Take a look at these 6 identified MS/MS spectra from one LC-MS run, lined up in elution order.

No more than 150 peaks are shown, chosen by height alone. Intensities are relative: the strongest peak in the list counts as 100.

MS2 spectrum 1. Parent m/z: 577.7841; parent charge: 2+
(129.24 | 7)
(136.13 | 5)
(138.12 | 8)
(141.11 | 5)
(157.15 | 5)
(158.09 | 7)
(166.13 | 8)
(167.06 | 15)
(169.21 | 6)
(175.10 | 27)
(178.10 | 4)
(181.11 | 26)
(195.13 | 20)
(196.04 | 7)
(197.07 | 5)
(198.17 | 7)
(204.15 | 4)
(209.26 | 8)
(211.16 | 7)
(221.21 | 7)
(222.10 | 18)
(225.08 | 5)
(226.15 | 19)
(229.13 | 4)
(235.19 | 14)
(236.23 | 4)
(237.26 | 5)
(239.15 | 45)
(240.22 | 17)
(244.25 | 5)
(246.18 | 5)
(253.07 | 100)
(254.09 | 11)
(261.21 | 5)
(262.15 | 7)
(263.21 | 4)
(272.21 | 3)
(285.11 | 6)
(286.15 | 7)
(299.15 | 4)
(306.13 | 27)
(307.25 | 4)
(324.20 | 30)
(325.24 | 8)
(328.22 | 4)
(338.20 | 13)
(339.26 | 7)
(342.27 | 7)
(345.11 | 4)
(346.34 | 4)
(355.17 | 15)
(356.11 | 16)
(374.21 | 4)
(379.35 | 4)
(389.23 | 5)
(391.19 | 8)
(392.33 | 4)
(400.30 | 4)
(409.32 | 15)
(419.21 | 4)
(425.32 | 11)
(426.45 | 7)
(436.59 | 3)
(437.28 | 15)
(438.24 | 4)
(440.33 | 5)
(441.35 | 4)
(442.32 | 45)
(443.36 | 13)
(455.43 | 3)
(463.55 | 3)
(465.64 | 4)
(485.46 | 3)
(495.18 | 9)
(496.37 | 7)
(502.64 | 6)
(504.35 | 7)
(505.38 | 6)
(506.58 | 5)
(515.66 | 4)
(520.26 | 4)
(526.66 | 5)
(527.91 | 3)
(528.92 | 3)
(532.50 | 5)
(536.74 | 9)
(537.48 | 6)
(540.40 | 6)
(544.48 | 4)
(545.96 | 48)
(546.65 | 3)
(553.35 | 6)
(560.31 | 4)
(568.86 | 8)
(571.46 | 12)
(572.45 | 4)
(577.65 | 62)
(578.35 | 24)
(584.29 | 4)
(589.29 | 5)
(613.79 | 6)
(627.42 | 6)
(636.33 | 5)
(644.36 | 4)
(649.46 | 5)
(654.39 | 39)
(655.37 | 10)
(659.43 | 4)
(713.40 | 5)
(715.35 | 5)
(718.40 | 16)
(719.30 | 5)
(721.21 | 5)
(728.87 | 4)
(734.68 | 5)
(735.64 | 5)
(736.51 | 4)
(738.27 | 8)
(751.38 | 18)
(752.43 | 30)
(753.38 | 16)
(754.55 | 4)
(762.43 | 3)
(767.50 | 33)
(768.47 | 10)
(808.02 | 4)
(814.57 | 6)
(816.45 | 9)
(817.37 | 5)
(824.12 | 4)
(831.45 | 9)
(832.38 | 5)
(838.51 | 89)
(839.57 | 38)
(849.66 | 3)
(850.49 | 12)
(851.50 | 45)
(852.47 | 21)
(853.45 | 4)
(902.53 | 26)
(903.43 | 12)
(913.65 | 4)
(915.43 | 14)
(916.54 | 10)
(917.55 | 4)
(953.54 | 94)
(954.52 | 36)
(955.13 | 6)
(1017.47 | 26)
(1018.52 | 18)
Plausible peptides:
1) HDAIM(ox)EPVAR (high, 99%)
Modified residues: oxidation on M5
Molecular formula: C48H79N15O16S
Explained peaks:
253.07 → b2
442.32 → y4
324.20 → b3
175.10 → y1
306.13 → b3-H2O
1017.47 → y9
902.53 → y8
1018.52 → y9 isotope
718.40 → y6
409.32 → a4
437.28 → b4
443.36 → y4 isotope
571.46 → y5
903.43 → y8 isotope
831.45 → y7
568.86 → precursor-H2O 2+
158.09 → y1-NH3
553.35 → y5-H2O
719.30 → y6 isotope
246.18 → y2
225.08 → a2
832.38 → y7 isotope
157.15 → y1-H2O
584.29 → b5
229.13 → y2-NH3
419.21 → b4-H2O
328.22 → y3-NH3
438.24 → b4 isotope
572.45 → y5 isotope

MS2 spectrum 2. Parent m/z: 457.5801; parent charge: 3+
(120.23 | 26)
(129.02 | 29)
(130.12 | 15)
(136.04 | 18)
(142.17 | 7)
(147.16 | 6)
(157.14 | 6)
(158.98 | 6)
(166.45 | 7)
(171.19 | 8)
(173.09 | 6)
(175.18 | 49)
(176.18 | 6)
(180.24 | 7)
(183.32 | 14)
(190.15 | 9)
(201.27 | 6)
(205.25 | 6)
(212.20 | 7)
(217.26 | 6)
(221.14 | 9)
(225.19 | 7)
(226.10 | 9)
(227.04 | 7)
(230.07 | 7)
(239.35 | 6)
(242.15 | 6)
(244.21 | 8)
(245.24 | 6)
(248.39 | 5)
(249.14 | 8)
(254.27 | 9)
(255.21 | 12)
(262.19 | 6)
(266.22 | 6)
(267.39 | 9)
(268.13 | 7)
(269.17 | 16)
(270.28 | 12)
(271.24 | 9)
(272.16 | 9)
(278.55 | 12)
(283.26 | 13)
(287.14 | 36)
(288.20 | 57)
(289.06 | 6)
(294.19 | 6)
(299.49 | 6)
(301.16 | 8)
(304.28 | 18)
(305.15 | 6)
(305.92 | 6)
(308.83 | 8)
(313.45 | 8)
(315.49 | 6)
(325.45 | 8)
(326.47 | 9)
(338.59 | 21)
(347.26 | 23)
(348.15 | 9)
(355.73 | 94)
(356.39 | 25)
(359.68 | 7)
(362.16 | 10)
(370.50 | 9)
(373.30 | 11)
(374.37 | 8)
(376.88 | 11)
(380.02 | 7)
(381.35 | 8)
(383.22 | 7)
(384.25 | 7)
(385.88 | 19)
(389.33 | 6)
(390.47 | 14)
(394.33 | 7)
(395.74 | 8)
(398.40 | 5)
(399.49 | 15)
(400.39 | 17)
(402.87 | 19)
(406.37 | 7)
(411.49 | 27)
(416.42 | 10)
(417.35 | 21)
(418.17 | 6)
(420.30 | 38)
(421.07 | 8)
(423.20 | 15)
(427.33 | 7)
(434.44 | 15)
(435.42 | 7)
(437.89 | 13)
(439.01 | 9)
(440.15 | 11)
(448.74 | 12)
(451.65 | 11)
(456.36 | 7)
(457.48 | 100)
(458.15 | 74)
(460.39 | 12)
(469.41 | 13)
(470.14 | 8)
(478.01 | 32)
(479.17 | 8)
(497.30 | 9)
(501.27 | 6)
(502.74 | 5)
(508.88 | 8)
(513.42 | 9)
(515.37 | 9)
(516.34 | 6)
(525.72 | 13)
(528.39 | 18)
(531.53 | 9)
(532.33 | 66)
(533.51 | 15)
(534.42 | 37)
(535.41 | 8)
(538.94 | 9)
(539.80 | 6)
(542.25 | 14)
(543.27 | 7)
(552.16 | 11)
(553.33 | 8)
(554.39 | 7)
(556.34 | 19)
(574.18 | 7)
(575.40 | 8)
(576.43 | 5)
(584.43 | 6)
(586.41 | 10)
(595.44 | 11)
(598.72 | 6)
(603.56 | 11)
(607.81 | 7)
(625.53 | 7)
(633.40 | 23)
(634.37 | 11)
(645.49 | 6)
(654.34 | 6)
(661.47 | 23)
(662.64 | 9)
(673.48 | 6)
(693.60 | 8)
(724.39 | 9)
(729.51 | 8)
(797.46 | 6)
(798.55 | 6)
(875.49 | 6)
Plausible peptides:
1) FRIDEHREIR (high, 99%)
Modified residues: none
Molecular formula: C59H95N21O17
Explained peaks:
355.73 → y5 2+
532.33 → b4
288.20 → y2
175.18 → y1
420.30 → y6 2+
534.42 → y8 2+
287.14 → y4 2+ or b2-NH3
478.01 → y7 2+ or b7 2+
661.47 → b5
417.35 → y3 or b3
556.34 → y4-NH3
304.28 → b2
533.51 → b4 isotope
662.64 → b5 isotope
515.37 → b4-NH3
157.14 → y1-H2O
798.55 → b6
389.33 → a3

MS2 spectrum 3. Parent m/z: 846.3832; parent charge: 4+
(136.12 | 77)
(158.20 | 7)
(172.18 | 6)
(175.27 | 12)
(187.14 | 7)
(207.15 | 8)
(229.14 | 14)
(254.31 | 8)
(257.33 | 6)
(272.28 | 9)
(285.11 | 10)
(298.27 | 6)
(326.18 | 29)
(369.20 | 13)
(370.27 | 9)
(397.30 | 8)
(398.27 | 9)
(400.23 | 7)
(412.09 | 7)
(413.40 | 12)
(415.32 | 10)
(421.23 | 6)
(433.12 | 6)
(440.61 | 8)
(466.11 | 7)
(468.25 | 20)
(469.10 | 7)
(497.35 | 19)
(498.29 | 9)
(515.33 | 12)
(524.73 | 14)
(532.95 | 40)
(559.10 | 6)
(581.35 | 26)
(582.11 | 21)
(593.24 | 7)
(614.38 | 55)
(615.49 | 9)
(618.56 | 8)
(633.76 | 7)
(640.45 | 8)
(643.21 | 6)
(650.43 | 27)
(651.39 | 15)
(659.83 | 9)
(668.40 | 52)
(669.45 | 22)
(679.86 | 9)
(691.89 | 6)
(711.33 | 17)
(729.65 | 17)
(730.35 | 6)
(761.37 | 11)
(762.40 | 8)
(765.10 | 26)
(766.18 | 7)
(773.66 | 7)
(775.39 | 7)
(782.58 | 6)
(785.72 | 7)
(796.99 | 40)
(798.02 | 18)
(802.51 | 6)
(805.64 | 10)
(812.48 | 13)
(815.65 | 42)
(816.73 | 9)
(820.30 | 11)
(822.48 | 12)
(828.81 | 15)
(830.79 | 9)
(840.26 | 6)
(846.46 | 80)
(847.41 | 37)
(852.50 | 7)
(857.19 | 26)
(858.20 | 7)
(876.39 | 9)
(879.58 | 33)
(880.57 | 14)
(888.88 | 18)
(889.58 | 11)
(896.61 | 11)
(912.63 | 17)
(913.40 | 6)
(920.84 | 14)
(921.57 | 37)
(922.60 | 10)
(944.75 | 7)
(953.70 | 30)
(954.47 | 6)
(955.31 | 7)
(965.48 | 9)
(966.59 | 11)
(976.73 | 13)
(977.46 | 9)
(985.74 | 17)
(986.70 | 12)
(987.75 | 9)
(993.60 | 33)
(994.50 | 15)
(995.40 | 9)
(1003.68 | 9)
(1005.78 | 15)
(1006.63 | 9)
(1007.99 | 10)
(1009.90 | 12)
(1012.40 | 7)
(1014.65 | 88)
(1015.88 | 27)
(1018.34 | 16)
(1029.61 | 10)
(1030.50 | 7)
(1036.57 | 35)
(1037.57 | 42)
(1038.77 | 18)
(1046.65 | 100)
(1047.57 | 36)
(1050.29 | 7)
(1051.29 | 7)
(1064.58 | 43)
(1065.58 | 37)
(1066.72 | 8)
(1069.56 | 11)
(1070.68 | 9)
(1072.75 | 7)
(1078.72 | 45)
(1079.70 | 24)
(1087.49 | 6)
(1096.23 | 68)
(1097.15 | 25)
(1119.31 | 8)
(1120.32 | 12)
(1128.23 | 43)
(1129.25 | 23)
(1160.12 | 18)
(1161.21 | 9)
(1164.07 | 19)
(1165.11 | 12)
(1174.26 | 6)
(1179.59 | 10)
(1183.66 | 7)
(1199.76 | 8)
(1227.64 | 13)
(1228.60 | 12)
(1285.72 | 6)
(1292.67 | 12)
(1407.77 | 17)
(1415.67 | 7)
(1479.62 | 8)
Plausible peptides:
1) RPDVISPGGNAYGEEM(ox)TATC(cam)LRDM(ox)DYYLR (high, 99%)
Modified residues: oxidation on M16, carbamidomethylation on C20 and oxidation on M24
Molecular formula: C142H220N40O50S3
Explained peaks:
136.12 → immonium Y
614.38 → y4
668.40 → b6
1078.72 → y17 2+
1064.58 → b11
796.99 → y12 2+
532.95 → b11 2+
1065.58 → b11 isotope
1036.57 → a11
879.58 → b9
993.60 → b10
650.43 → b6-H2O
581.35 → b5
669.45 → b6 isotope
468.25 → b4
497.35 → b10 2+
1160.12 → y18 2+
985.74 → y15 2+
994.50 → b10 isotope
920.84 → y14 2+
880.57 → b9 isotope
369.20 → b3
1227.64 → b12
175.27 → y1
1228.60 → b12 isotope
822.48 → b8
761.37 → y11 2+
615.49 → y4 isotope
876.39 → y6
640.45 → a6
254.31 → b2
469.10 → b4 isotope
158.20 → y1-NH3

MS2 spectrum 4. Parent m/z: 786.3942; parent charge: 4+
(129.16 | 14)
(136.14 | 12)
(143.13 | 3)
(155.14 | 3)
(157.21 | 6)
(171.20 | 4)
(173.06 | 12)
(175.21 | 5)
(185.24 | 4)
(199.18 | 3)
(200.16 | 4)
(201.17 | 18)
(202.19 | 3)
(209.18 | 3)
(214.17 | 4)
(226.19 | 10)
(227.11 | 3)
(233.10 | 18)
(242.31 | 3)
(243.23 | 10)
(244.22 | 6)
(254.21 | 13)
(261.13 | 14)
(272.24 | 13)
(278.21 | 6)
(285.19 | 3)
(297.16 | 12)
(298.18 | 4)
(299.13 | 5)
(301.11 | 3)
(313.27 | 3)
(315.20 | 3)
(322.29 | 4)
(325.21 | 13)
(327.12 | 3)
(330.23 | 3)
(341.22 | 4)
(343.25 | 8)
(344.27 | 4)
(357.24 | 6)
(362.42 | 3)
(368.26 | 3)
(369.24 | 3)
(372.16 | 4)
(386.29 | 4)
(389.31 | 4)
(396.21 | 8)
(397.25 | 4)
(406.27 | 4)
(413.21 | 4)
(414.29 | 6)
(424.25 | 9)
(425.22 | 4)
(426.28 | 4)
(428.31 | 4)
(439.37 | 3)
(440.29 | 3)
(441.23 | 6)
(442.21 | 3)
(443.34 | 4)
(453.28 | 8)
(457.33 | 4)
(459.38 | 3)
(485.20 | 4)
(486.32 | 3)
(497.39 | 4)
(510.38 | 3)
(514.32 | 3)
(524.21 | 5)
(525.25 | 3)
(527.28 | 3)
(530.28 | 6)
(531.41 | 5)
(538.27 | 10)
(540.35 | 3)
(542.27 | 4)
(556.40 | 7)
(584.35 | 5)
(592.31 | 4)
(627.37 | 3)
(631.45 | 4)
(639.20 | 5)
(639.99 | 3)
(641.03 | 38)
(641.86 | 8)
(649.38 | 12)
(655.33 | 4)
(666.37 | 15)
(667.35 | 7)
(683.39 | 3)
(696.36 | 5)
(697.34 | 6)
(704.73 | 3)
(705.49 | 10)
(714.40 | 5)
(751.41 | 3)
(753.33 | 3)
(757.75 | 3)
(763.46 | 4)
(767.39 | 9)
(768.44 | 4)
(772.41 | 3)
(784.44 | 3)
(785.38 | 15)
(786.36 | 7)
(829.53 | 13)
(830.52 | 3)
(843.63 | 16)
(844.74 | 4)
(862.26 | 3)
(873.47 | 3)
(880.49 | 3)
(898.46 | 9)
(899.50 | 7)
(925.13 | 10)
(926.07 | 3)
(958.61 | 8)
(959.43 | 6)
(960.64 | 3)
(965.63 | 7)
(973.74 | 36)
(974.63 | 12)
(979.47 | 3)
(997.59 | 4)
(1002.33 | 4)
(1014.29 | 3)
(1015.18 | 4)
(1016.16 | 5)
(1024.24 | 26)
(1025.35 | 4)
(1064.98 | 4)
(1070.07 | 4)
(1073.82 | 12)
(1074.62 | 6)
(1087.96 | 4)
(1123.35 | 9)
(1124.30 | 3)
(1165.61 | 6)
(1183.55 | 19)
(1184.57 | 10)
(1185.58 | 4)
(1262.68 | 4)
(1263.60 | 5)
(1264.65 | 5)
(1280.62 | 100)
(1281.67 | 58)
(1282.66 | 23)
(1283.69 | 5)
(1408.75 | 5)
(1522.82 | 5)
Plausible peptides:
1) EAAAAGADGALVVTPYYNKPPQEGLEAHFR (high, 99%)
Modified residues: none
Molecular formula: C141H212N38O44
Explained peaks:
1280.62 → y11
1281.67 → y11 isotope
641.03 → y11 2+
973.74 → y16 2+
1024.24 → y17 2+
1183.55 → y10
201.17 → b2
843.63 → y14 2+
829.53 → y7
325.21 → b4-H2O
272.24 → b3
254.21 → b3-H2O
173.06 → a2
649.38 → y16 3+
1073.82 → y18 2+
136.14 → immonium Y
925.13 → y15 2+
1184.57 → y10 isotope
767.39 → b10-H2O
1123.35 → y19 2+
898.46 → b11
396.21 → b5-H2O
453.28 → b6-H2O
958.61 → y8
343.25 → b4
530.28 → y4
414.29 → b5
959.43 → y8 isotope
175.21 → y1
1522.82 → y13
1408.75 → y12
714.40 → b9
542.27 → b7
322.29 → y2
768.44 → b10-H2O isotope
997.59 → b12
830.52 → y7 isotope
459.38 → y3
772.41 → y6

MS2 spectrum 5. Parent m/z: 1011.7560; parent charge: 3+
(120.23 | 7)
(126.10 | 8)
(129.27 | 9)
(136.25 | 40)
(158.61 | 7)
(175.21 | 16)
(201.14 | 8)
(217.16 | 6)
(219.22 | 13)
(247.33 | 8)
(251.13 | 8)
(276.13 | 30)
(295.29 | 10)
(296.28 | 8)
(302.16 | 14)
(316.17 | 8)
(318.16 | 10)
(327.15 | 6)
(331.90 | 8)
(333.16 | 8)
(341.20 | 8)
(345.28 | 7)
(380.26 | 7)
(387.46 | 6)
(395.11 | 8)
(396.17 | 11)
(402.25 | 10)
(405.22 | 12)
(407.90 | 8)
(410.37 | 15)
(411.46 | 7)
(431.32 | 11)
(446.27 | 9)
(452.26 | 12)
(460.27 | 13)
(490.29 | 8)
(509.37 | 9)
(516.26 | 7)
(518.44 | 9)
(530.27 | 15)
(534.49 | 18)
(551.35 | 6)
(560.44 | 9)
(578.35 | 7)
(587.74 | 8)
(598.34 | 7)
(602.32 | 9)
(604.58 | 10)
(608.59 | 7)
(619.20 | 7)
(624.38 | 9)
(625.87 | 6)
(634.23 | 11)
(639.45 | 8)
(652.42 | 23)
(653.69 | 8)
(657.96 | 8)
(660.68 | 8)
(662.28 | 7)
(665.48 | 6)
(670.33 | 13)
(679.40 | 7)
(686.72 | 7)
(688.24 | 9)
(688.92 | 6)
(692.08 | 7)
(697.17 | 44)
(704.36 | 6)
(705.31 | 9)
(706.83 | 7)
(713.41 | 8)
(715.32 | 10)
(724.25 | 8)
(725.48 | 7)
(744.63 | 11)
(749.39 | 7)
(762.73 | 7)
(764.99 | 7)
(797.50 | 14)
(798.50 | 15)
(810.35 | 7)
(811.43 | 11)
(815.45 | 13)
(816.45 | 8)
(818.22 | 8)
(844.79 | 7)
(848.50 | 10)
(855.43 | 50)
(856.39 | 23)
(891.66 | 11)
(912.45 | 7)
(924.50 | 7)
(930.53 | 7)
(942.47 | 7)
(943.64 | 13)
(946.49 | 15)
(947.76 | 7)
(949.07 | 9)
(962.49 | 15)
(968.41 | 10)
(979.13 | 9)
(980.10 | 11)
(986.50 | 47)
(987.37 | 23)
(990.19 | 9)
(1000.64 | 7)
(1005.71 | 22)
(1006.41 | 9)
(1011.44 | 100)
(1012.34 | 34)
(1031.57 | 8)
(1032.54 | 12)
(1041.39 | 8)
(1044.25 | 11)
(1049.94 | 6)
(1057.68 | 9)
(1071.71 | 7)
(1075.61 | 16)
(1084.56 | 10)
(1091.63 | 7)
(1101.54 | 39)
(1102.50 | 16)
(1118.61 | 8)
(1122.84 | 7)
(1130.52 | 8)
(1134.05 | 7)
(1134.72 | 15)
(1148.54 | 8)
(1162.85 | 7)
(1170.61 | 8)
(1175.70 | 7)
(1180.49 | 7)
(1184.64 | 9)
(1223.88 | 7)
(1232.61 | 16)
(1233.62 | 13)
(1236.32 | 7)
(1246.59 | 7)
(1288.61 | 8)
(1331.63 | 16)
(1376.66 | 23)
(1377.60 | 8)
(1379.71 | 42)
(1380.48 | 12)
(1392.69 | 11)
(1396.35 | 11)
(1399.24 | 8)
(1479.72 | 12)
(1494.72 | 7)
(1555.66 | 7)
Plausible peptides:
1) ATLQHTYM(ox)EGEDYVFMDMGTYEETR (fairly high, 95%)
Modified residues: oxidation on M8
Molecular formula: C130H189N31O47S3
Explained peaks:
855.43 → y7
986.50 → y8
697.17 → b12 2+
1379.71 → y11 or b23 2+
136.25 → immonium Y
1101.54 → y9
276.13 → y2 or b5 2+
987.37 → y8 isotope
652.42 → b6
856.39 → y7 isotope
534.49 → y4
1232.61 → y10
175.21 → y1
1102.50 → y9 isotope
798.50 → y6
962.49 → b8
797.50 → b7-H2O
815.45 → b7
943.64 → y15 2+
1233.62 → y10 isotope
405.22 → y3
1392.69 → b12
1148.54 → b10
1118.61 → b19 2+
1130.52 → b10-H2O
816.45 → b7 isotope
639.45 → b11 2+
1091.63 → b9
120.23 → immonium F
1555.66 → b13
679.40 → y5-H2O
551.35 → b5

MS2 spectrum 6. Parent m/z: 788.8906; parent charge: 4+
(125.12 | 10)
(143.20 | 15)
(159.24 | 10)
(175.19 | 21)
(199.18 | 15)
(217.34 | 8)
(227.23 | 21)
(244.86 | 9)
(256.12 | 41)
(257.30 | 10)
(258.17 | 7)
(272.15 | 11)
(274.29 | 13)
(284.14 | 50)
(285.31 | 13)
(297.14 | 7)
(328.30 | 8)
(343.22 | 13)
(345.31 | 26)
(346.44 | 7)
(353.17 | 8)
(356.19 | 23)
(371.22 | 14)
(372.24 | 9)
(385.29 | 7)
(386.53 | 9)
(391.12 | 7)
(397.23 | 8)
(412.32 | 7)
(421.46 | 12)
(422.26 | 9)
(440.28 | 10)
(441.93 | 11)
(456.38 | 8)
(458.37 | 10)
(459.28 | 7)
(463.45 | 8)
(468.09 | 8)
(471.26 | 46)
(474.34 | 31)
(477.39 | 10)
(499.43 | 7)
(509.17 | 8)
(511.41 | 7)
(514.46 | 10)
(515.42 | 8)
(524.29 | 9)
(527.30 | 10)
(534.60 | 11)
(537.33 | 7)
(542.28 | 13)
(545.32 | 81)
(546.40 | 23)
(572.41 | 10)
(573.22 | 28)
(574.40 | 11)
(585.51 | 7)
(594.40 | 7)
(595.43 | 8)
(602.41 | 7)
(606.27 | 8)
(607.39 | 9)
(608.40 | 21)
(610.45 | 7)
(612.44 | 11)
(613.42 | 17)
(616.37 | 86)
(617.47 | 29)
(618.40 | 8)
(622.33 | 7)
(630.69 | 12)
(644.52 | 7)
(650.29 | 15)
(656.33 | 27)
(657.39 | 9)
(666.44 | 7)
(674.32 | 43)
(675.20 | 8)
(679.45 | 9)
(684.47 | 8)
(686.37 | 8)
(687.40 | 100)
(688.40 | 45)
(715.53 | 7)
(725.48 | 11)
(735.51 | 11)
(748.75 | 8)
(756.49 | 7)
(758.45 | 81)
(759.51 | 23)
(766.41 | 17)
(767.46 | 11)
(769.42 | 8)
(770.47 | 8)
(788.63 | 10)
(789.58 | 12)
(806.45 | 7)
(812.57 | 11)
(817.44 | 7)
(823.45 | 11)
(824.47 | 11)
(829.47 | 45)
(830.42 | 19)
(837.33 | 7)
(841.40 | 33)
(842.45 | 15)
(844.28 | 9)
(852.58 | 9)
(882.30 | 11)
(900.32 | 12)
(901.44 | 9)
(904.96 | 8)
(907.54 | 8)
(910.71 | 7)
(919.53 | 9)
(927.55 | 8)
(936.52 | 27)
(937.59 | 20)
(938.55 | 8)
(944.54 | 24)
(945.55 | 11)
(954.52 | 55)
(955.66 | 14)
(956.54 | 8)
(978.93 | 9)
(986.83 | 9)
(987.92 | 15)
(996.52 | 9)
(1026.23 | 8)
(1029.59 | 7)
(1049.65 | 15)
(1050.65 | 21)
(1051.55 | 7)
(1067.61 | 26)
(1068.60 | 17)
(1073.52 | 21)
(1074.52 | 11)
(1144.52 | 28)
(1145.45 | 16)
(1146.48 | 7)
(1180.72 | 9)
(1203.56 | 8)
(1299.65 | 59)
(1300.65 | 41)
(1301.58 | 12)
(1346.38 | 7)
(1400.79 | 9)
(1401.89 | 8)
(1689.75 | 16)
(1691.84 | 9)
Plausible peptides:
1) AAQGQGGTLGLLLPWSSDTPEEDAAAAAEAVR (high, 99%)
Modified residues: none
Molecular formula: C135H214N38O49
Explained peaks:
687.40 → y7
616.37 → y6
545.32 → y5
758.45 → y8
1299.65 → y13
954.52 → b11
829.47 → y9
688.40 → y7 isotope
256.12 → y2-H2O
1300.65 → y13 isotope
841.40 → b10
474.34 → y4
617.47 → y6 isotope
936.52 → b11-H2O
1067.61 → b12
345.31 → y3
944.54 → y10
759.51 → y8 isotope
546.40 → y5 isotope
175.19 → y1
1073.52 → y11
937.59 → b11-H2O isotope
830.42 → y9 isotope
1068.60 → b12 isotope
766.41 → b9-H2O
1689.75 → y17
143.20 → b2
842.45 → b10 isotope
1049.65 → b12-H2O
955.66 → b11 isotope
542.28 → a7
274.29 → y2
823.45 → b10-H2O
1074.52 → y11 isotope
945.55 → y10 isotope
767.46 → b9-H2O isotope
527.30 → y5-H2O
159.24 → immonium W
125.12 → b2-H2O
1400.79 → y14
1180.72 → b13
1401.89 → y14 isotope
927.55 → b19 2+ or y10-NH3
328.30 → b4 or y3-NH3
537.33 → y11 2+
756.49 → a9

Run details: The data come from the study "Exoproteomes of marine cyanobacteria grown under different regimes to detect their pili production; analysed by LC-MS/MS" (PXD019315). Sample origin: Synechococcus sp. Experimental condition: strain: WH7803; genotype: wild type; medium: ASW medium. The proteins underwent trypsin digestion. Tandem mass spectra were obtained on Orbitrap Fusion by means of HCD fragmentation. Expect fragment mass errors of up to 0.5 m/z.